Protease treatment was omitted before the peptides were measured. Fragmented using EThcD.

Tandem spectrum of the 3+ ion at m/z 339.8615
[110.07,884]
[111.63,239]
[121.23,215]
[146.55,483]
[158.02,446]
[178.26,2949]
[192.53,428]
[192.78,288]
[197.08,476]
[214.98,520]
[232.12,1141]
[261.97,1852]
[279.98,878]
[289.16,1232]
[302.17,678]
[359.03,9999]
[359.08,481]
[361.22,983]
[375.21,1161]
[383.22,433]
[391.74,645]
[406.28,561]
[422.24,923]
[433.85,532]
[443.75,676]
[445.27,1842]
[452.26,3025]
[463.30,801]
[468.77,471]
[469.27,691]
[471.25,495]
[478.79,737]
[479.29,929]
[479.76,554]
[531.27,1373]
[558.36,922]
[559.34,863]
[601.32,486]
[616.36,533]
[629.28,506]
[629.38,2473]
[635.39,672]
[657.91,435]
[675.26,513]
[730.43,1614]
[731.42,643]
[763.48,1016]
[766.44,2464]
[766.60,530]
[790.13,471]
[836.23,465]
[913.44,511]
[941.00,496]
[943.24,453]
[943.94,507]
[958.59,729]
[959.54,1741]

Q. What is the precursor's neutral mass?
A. The value is 1016.563 Da, the product of (m/z − 1.00728) and 3.

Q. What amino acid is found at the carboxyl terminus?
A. Residue: leucine or isoleucine (L/I).

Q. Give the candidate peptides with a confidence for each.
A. DRRLAHHL
Certainty: 99%

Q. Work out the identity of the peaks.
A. 110.07: Imm-H; 289.16: c2; 375.21: b6^2+; 443.75: b7^2+; 445.27: c3; 452.26: c7^2+; 558.36: c4; 629.38: c5; 730.43: z6; 731.42: b6-H2O; 766.44: c6

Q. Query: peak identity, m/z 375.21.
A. m/z: 375.21 | Ion: b6^2+ | Description: the first 6 residues (DRRLAH), charge 2+